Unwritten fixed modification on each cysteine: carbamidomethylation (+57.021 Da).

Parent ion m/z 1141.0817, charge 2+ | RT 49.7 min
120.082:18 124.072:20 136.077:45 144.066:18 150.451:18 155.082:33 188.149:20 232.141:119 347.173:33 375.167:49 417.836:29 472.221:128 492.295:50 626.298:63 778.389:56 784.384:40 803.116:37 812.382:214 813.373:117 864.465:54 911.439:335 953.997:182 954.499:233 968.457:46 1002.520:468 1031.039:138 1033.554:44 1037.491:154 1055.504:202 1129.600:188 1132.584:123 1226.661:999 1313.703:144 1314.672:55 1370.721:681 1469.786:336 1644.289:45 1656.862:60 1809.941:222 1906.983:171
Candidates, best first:
1. YGGPPPGWVGSPPPAGSEVFIGR - 0.99
Modified residues: none
Formula: C107H153N27O29
Precursor mass error: +7.1 ppm
Backbone bonds with an ion: 13 of 22
Order not shown by the fragments: Y1-G2, P6-G7, P13-A15, G16-V19, F20-I21, G22-R23
Interpreted peaks: 1226.661 (y12) | 1370.721 (y14) | 1002.520 (y20++) | 1469.786 (y15) | 911.439 (b9) | 954.499 (y19++ iso1) | 1809.941 (y18) | 812.382 (b8) | 1055.504 (b11) | 1129.600 (y11) | 953.997 (y19++) | 1906.983 (y19) | 1037.491 (b11-H2O) | 1313.703 (y13) | 1031.039 (y21++) | 472.221 (b5) | 1132.584 (p-NH3++) | 232.141 (y2) | 626.298 (b7) | 864.465 (y8) | 492.295 (y4) | 375.167 (b4) | 968.457 (b10) | 136.077 (imm(Y)) | 784.384 (a8) | 155.082 (internal-GP) | 347.173 (a4) | 120.082 (imm(F))

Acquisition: organism=Homo sapiens. Proteins were subjected to digestion with trypsin. Fragmented using HCD.